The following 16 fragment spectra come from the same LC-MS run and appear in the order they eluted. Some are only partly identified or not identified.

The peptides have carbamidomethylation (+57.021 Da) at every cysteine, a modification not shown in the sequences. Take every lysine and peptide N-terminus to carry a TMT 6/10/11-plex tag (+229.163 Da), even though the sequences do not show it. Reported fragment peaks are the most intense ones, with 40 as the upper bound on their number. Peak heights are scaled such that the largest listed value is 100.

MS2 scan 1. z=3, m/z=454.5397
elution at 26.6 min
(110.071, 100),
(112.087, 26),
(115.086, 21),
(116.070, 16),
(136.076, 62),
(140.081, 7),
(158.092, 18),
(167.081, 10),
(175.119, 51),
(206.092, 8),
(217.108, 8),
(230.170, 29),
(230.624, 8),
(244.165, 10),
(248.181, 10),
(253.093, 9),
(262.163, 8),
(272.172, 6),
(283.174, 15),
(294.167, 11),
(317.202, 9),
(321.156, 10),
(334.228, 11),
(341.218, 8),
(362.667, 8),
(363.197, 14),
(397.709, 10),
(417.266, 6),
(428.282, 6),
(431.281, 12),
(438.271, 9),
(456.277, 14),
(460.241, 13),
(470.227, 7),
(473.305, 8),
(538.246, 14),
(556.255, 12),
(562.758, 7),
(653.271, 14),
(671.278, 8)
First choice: SRHDS(ph)MYR at M+1 (prob. 95%)
Monoisotopic mass: 1359.5958 Da | Share of listed intensity explained: 63% | Bonds covered: 4 of 7 | Precursor neutral mass: 1360.597 Da (M+1 peak)
Matched peaks:
110.071  immonium H
112.087  immonium R-NH3
136.076  immonium Y
158.092  y1-NH3
175.119  y1
230.170  whole tag
253.093  int. HD
294.167  int. RH
317.202  b1
321.156  y2-NH3
363.197  b4^2
397.709  b5-H3PO4^2
456.277  b2-NH3
473.305  b2
538.246  y4-H3PO4
653.271  y5-H3PO4

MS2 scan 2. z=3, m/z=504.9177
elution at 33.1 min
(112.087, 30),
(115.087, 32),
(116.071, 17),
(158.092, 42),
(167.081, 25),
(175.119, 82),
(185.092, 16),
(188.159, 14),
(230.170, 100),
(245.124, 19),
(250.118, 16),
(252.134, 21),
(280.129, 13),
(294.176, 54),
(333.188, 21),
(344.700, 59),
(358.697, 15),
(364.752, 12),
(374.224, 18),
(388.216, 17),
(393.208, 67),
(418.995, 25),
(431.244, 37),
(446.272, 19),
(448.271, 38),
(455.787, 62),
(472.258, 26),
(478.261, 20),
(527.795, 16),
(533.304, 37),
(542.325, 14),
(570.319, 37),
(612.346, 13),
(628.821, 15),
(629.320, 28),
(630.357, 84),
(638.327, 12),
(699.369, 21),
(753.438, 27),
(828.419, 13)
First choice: GSGRES(ph)PSLASR (prob. 99%)
Monoisotopic mass: 1511.7296 Da | Mass error: +1.1 ppm | Share of listed intensity explained: 63% | Bonds covered: 9 of 11 | Precursor neutral mass: 1511.731 Da
Matched peaks:
112.087  immonium R-NH3
158.092  y1-NH3
167.081  int. PS-H2O
175.119  y1
185.092  int. PS
230.170  whole tag
245.124  y2-NH3
294.176  b4^2
333.188  y3
358.697  b5^2
374.224  b2
393.208  b6-H3PO4^2
431.244  b3
446.272  y4
472.258  precursor-H3PO4^3
533.304  y5
570.319  b4-NH3
612.346  y6-H2O
630.357  y6
699.369  b5-NH3
828.419  y8-H3PO4

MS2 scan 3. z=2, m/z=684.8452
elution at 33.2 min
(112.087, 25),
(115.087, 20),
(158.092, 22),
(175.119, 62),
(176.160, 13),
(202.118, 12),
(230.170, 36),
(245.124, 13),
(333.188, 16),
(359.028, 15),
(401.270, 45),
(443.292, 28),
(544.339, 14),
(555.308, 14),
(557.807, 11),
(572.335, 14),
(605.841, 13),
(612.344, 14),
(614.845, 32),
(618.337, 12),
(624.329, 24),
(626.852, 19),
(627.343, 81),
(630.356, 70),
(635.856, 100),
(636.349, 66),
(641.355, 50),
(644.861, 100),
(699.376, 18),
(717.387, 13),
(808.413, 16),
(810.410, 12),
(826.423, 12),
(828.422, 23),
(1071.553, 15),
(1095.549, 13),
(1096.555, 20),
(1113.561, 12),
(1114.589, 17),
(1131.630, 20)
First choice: GRES(ph)PSLASR (prob. 98%)
Monoisotopic mass: 1367.6761 Da | Mass error: -0.2 ppm | Share of listed intensity explained: 46% | Bonds covered: 5 of 9 | Precursor neutral mass: 1367.676 Da
Matched peaks:
112.087  immonium R-NH3
158.092  y1-NH3
175.119  y1
230.170  whole tag
245.124  y2-NH3
333.188  y3
443.292  b2
544.339  a3
555.308  b3-NH3
572.335  b3
612.344  y6-H2O
630.356  y6
635.856  precursor-H3PO4^2
641.355  b4-H3PO4
699.376  y7-H3PO4
828.422  y8-H3PO4

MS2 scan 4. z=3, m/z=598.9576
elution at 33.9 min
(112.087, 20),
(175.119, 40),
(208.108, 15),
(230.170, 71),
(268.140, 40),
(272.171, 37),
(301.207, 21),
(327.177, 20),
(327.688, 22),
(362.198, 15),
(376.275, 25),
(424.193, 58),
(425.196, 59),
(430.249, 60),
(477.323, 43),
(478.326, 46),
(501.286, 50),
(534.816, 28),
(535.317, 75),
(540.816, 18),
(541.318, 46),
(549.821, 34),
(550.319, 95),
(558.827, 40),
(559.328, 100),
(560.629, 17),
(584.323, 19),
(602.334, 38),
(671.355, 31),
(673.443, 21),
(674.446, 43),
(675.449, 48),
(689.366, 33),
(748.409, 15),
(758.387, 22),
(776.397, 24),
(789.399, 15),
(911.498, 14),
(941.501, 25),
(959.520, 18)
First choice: AEATSSPTS(ph)PERPR (prob. 95%)
Monoisotopic mass: 1793.8512 Da | Mass error: -0.1 ppm | Share of listed intensity explained: 34% | Bonds covered: 9 of 13 | Precursor neutral mass: 1793.851 Da
Matched peaks:
112.087  immonium R-NH3
175.119  y1
230.170  whole tag
272.171  y2
301.207  b1
327.688  y5^2
362.198  y6-H3PO4^2
430.249  b2
501.286  b3
584.323  b4-H2O
602.334  b4
671.355  b5-H2O
689.366  b5
758.387  b6-H2O
776.397  b6

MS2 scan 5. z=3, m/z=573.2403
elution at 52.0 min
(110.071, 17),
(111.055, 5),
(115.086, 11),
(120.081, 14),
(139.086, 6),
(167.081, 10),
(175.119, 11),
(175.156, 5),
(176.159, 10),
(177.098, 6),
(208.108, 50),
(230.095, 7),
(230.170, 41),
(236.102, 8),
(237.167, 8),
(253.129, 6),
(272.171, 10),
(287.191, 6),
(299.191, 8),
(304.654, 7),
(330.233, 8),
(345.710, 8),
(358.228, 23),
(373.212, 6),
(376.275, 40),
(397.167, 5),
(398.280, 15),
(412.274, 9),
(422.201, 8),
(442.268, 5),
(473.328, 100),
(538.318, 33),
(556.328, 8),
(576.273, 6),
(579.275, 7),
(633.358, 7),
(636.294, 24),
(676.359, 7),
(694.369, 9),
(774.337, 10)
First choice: S(ph)LS(ph)GSS(ph)PCPK (prob. 30%); alternatively S(ph)LSGS(ph)S(ph)PCPK (prob. 20%); alternatively S(ph)LS(ph)GS(ph)SPCPK (prob. 5%)
These differ only in where the modification sits.
Precursor neutral mass: 1716.699 Da
Matched peaks (top candidate):
230.170  whole tag
237.167  y2^2
376.275  y1
397.167  b1
412.274  b2-H3PO4
473.328  y2
579.275  b3-H3PO4
633.358  y3
636.294  b4-H3PO4

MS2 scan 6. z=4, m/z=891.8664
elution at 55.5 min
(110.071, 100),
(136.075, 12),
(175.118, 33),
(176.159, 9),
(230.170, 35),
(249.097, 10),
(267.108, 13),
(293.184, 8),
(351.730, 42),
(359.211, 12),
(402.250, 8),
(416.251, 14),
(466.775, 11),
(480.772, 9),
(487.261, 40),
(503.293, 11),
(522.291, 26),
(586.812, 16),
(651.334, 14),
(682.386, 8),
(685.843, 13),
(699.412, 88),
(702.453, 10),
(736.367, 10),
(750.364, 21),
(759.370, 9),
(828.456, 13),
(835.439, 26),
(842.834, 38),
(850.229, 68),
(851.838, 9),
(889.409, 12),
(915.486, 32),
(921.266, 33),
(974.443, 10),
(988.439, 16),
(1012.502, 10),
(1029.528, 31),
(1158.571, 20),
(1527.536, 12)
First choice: KDEET(ph)EESEY(ph)DS(ph)EHENSEPVTNIR (prob. 85%); alternatively KDEET(ph)EES(ph)EYDS(ph)EHENSEPVTNIR (prob. 5%)
These differ only in where the modification sits.
Monoisotopic mass: 3563.4309 Da | Mass error: +1.6 ppm | Share of listed intensity explained: 61% | Bonds covered: 10 of 23 | Precursor neutral mass: 3563.436 Da
Matched peaks (top candidate):
110.071  immonium H
136.075  immonium Y
175.118  y1
230.170  whole tag
249.097  int. EH-H2O
267.108  int. EH
351.730  b2^2
416.251  b3^2
480.772  b4^2
503.293  y4
522.291  b5-H3PO4^2
586.812  b6-H3PO4^2
651.334  b7-H3PO4^2
682.386  y6-NH3
699.412  y6
702.453  b2
759.370  b9-H3PO4^2
828.456  y7
915.486  y8
1012.502  y9-NH3
1029.528  y9
1158.571  y10

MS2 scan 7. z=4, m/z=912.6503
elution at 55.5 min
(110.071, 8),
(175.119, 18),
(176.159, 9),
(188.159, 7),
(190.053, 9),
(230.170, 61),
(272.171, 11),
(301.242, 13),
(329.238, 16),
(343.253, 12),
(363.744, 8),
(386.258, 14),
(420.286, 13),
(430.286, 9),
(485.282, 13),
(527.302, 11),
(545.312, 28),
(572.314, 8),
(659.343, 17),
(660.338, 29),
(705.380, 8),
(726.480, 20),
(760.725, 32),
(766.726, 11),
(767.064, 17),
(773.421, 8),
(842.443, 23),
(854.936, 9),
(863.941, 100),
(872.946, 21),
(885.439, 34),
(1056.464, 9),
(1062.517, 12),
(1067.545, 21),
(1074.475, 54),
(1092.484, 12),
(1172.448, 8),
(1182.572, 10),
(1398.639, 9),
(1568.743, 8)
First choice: ISDS(ph)ESEDPPRHQAS(ph)DS(ph)ENEELPKPR (prob. 55%); alternatively ISDSES(ph)EDPPRHQAS(ph)DS(ph)ENEELPKPR (prob. 35%)
These differ only in where the modification sits.
Precursor neutral mass: 3646.572 Da
Matched peaks (top candidate):
110.071  immonium H
175.119  y1
230.170  whole tag
272.171  y2
343.253  b1
363.744  y4^2
420.286  y5^2
430.286  b2
527.302  b3-H2O
545.312  b3
705.380  y10-H3PO4^2
726.480  y4
1074.475  b8-H3PO4
1172.448  b8

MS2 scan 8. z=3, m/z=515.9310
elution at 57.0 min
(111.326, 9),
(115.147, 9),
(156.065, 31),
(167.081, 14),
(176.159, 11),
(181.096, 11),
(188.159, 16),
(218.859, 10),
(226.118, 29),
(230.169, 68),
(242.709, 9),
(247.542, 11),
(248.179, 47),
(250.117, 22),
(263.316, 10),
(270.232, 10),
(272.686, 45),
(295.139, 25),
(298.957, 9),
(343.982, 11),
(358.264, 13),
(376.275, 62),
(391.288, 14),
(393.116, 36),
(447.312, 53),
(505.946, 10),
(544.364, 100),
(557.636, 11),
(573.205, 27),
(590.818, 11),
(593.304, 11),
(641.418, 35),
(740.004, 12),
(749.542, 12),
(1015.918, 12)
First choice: not identified
Precursor neutral mass: 1544.771 Da

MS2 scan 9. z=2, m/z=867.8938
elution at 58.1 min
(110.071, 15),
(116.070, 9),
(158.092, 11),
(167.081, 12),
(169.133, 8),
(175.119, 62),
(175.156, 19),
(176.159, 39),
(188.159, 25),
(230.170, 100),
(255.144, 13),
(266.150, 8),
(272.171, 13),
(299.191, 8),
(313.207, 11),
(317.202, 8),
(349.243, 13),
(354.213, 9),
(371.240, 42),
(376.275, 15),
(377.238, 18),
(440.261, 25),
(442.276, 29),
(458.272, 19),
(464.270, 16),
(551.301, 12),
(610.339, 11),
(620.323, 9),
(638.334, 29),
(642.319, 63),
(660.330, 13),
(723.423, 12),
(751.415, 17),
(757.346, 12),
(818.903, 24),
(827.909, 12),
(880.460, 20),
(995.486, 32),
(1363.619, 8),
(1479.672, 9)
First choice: FSSSIEN(deam)S(ph)DSPVR (prob. 90%)
Monoisotopic mass: 1733.7712 Da | Mass error: +1.1 ppm | Share of listed intensity explained: 68% | Bonds covered: 10 of 12 | Precursor neutral mass: 1733.773 Da
Matched peaks:
158.092  y1-NH3
175.119  y1
230.170  whole tag
349.243  a1
354.213  y3-NH3
371.240  y3
377.238  b1
440.261  y4-H2O
458.272  y4
464.270  b2
551.301  b3
610.339  a4
620.323  b4-H2O
638.334  b4
642.319  y6-H3PO4
723.423  a5
751.415  b5
757.346  y7-H3PO4
818.903  precursor-H3PO4^2
880.460  b6
995.486  b7
1363.619  b11-H3PO4

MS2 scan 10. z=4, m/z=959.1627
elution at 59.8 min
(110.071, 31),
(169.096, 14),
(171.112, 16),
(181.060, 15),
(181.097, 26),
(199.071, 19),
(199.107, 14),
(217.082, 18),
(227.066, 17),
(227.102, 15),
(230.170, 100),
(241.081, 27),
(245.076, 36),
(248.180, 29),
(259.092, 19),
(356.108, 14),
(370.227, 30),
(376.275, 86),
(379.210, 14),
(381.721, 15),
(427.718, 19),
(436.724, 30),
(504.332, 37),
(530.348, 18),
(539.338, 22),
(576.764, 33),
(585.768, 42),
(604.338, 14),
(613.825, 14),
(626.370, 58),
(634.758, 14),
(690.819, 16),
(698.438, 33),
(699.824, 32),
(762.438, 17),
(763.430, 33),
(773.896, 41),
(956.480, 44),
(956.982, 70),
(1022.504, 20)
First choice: RNTSS(ph)DNS(ph)DVEVMPAQS(ph)PREDEESSIQK (prob. 30%); alternatively RNTS(ph)SDNS(ph)DVEVMPAQS(ph)PREDEESSIQK (prob. 15%); alternatively RNT(ph)SSDNS(ph)DVEVMPAQS(ph)PREDEESSIQK (prob. 10%)
These differ only in where the modification sits.
Precursor neutral mass: 3832.622 Da
Matched peaks (top candidate):
230.170  whole tag
376.275  y1
379.210  b5-H3PO4^2
436.724  b6-H3PO4^2
504.332  y2
634.758  b9-H3PO4^2
773.896  y11^2
956.480  y15-H3PO4^2
956.982  y15-H3PO4^2 isotope

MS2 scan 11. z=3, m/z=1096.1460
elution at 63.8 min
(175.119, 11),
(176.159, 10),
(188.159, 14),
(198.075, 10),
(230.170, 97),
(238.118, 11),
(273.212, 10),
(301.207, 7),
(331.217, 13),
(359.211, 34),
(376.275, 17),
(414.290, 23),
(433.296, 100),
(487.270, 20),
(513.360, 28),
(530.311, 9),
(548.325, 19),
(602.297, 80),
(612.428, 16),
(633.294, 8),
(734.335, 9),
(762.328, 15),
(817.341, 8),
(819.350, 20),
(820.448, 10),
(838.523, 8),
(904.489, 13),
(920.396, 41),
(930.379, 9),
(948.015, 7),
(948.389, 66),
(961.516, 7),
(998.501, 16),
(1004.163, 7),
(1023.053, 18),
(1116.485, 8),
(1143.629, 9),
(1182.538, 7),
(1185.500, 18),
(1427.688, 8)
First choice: EQDCGEPAS(ph)PAAS(ph)ISRLS(ph)GEQVDGK (prob. 40%); alternatively EQDCGEPAS(ph)PAASIS(ph)RLS(ph)GEQVDGK (prob. 35%); alternatively EQDCGEPAS(ph)PAAS(ph)IS(ph)RLSGEQVDGK (prob. 15%); alternatively EQDCGEPASPAAS(ph)IS(ph)RLS(ph)GEQVDGK (prob. 5%)
These differ only in where the modification sits.
Precursor neutral mass: 3285.416 Da
Matched peaks (top candidate):
230.170  whole tag
331.217  a1
359.211  b1
376.275  y1
433.296  y2
487.270  b2
530.311  y3-H2O
548.325  y3
602.297  b3
734.335  a4
762.328  b4
819.350  b5
904.489  y6
920.396  a6
930.379  b6-H2O
948.389  b6
961.516  y7
1116.485  b8
1143.629  y9-H3PO4
1185.500  b9-H3PO4

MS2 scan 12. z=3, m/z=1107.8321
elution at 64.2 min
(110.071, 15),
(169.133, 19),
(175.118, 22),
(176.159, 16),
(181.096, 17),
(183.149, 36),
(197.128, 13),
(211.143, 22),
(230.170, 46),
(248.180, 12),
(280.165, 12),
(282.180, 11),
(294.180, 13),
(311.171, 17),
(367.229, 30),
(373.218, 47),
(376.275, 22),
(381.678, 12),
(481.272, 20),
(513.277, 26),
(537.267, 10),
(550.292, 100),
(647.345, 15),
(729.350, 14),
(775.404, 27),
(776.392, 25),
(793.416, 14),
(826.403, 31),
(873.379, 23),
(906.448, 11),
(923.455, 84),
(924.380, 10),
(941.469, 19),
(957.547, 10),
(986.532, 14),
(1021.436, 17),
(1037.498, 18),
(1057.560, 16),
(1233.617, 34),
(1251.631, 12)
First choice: HGGS(ph)PQPLATT(ph)PLSQEPVNPPSEAS(ph)PTR (prob. 35%); alternatively HGGSPQPLAT(ph)T(ph)PLSQEPVNPPSEAS(ph)PTR (prob. 15%); alternatively HGGS(ph)PQPLATTPLS(ph)QEPVNPPSEAS(ph)PTR (prob. 10%); alternatively HGGSPQPLATT(ph)PLS(ph)QEPVNPPSEAS(ph)PTR (prob. 10%)
These differ only in where the modification sits.
Precursor neutral mass: 3320.474 Da
Matched peaks (top candidate):
110.071  immonium H
169.133  int. PV-CO
175.118  y1
183.149  int. PL-CO
197.128  int. PV
211.143  int. PL
230.170  whole tag
282.180  int. PLA
311.171  int. PVN
367.229  b1
373.218  y3
481.272  b3
513.277  y5-H3PO4
550.292  b4-H3PO4
647.345  b5-H3PO4
729.350  y7-H3PO4
775.404  b6-H3PO4
826.403  y8-H3PO4
873.379  b6
923.455  y9-H3PO4
924.380  y8
1021.436  y9
1037.498  y10-H3PO4
1233.617  y12-H3PO4

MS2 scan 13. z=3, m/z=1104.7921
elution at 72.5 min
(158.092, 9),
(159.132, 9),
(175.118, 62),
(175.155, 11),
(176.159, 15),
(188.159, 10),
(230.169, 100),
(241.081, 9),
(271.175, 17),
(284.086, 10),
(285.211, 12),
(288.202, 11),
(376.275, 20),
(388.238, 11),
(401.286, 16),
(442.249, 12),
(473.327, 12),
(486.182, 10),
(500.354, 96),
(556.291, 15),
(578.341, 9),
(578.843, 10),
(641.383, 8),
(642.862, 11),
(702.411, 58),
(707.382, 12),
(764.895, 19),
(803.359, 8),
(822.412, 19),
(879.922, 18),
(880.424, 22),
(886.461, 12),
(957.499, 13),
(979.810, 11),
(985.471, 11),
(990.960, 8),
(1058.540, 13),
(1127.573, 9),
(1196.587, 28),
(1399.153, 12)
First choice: M(ox)ENLKEEEDDDS(ph)S(ph)TAS(ph)DSDVLIR (prob. 80%); alternatively M(ox)ENLKEEEDDDS(ph)ST(ph)AS(ph)DSDVLIR (prob. 5%)
These differ only in where the modification sits.
Precursor neutral mass: 3311.354 Da
Matched peaks (top candidate):
158.092  y1-NH3
175.118  y1
230.169  whole tag
271.175  y2-NH3
288.202  y2
401.286  y3
442.249  b2-CH4SO
500.354  y4
556.291  b3-CH4SO
702.411  y6
886.461  y8-H3PO4
957.499  y9-H3PO4
1058.540  y10-H3PO4

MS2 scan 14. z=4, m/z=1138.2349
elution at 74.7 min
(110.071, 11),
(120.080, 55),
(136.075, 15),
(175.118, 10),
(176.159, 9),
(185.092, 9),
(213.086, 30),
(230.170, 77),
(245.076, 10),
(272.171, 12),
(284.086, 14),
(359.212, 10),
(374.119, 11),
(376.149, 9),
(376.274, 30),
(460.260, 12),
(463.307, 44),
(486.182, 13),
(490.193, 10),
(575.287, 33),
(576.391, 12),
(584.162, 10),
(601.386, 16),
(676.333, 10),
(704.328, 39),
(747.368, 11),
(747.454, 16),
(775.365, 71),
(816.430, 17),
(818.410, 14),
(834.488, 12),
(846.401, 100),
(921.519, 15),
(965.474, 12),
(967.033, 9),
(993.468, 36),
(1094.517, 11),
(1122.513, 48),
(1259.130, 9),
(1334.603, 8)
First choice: ETDEAAFEPDYNES(ph)DS(ph)ESNVS(ph)VKEEESSGNISK (prob. 20%); alternatively ETDEAAFEPDYNESDS(ph)ES(ph)NVS(ph)VKEEESSGNISK (prob. 15%); alternatively ETDEAAFEPDYNES(ph)DSES(ph)NVS(ph)VKEEESSGNISK (prob. 15%); alternatively ETDEAAFEPDY(ph)NES(ph)DSESNVS(ph)VKEEESSGNISK (prob. 10%)
These differ only in where the modification sits.
Precursor neutral mass: 4548.910 Da
Matched peaks (top candidate):
120.080  immonium F
136.075  immonium Y
185.092  int. PD-CO
213.086  int. PD
230.170  whole tag
245.076  int. DE
359.212  b1
376.149  int. PDY
376.274  y1
460.260  b2
463.307  y2
490.193  int. PDYN
575.287  b3
576.391  y3
676.333  a4
704.328  b4
747.368  a5
747.454  y5
775.365  b5
818.410  a6
834.488  y6
846.401  b6
921.519  y7
965.474  a7
967.033  y14-H3PO4^2
993.468  b7
1094.517  a8
1122.513  b8
1334.603  b10

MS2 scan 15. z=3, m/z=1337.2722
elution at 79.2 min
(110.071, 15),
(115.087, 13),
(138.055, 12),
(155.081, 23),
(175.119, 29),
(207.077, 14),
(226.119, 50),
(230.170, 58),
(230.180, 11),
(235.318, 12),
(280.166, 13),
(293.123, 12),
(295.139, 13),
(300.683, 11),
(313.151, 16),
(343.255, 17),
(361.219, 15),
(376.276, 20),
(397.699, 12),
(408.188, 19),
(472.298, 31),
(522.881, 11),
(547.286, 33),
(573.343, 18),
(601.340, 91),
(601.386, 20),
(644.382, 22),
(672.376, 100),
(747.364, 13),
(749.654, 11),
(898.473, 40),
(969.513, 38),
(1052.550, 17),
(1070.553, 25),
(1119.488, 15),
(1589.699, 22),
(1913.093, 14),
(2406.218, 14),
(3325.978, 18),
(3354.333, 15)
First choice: IEEAPEATPQPS(ph)QPGPSS(ph)PISLSAEEENAEGEVSR at M+1 (prob. 20%); alternatively IEEAPEATPQPSQPGPS(ph)S(ph)PISLSAEEENAEGEVSR at M+1 (prob. 15%); alternatively IEEAPEATPQPSQPGPSS(ph)PISLS(ph)AEEENAEGEVSR at M+1 (prob. 10%); alternatively IEEAPEATPQPSQPGPSS(ph)PIS(ph)LSAEEENAEGEVSR at M+1 (prob. 10%)
These differ only in where the modification sits.
Precursor neutral mass: 4008.795 Da (M+1 peak)
Matched peaks (top candidate):
155.081  int. PG
175.119  y1
226.119  int. PQ
230.170  whole tag
343.255  b1
361.219  y3
472.298  b2
547.286  y5
573.343  a3
601.340  b3
644.382  a4
672.376  b4
747.364  y7
898.473  b6
969.513  b7
1052.550  b8-H2O
1070.553  b8
1119.488  y10
1589.699  y15-NH3

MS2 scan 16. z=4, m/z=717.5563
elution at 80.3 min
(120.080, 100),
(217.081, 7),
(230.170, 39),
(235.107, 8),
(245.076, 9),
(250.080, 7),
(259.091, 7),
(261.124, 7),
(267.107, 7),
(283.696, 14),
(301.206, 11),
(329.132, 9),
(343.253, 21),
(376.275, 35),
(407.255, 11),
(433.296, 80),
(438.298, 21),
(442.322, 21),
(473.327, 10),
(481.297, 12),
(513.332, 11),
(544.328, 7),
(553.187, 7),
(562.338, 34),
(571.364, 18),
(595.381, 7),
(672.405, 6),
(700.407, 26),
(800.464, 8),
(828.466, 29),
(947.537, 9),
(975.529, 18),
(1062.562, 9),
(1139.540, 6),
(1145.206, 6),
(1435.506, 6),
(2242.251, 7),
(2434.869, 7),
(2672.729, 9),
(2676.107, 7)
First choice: LVEEQFSSS(ph)S(ph)EEGDEDFEGK at M+1 (prob. 35%); alternatively LVEEQFSS(ph)S(ph)SEEGDEDFEGK at M+1 (prob. 30%); alternatively LVEEQFSS(ph)SS(ph)EEGDEDFEGK at M+1 (prob. 30%)
These differ only in where the modification sits.
Precursor neutral mass: 2866.196 Da (M+1 peak)
Matched peaks (top candidate):
120.080  immonium F
217.081  int. DE-CO
230.170  whole tag
235.107  int. FS
245.076  int. DE
259.091  int. EE
343.253  b1
376.275  y1
433.296  y2
442.322  b2
544.328  y3-H2O
562.338  y3
571.364  b3
700.407  b4
800.464  a5
828.466  b5
947.537  a6
975.529  b6
1062.562  b7

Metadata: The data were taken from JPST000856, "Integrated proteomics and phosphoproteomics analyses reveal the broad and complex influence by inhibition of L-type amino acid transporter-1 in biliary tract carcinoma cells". The origin of the sample is Homo sapiens. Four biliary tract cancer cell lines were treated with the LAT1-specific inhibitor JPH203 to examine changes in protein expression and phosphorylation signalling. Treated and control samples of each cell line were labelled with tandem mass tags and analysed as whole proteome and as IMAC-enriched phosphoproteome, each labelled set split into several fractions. Experimental condition: strain: KKU-100; material: biliary tract cancer cells; extract: IMAC phosphopeptide enrichment. The protease used was trypsin. MS instrument: Q Exactive.